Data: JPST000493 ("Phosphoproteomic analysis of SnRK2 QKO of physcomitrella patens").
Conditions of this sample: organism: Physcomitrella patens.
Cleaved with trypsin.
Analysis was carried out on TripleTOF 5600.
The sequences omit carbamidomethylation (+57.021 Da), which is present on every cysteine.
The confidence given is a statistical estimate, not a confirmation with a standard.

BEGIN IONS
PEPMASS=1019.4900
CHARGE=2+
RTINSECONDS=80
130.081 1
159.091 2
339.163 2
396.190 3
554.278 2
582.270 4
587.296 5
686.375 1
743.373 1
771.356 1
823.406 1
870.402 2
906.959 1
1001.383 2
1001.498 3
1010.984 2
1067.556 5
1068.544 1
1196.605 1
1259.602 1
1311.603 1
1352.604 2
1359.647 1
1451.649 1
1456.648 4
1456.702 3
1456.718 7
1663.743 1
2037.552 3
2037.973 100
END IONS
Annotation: 159.091 = W immonium; 339.163 = b(3); 396.190 = b(4); 554.278 = a(5); 582.270 = b(5); 587.296 = y(5); 686.375 = y(6); 906.959 = y(15)^2; 1010.984 = p-17^2; 1067.556 = y(9); 1196.605 = y(10); 1352.604 = b(11); 1359.647 = y(11); 1451.649 = b(12); 1456.718 = y(12); 1663.743 = b(14); 2037.973 = p
First choice: (pyro)-QNLGWPYEPFHVPDEVK
How sure: 0.99
Close rivals: none close
Molecular formula: C97H132N22O27
Intensity explained: 85%
Backbone bonds with an ion: 10 of 16
Residues whose order the peaks leave open: Q1-N2, P9-H11, P13-D14, E15-K17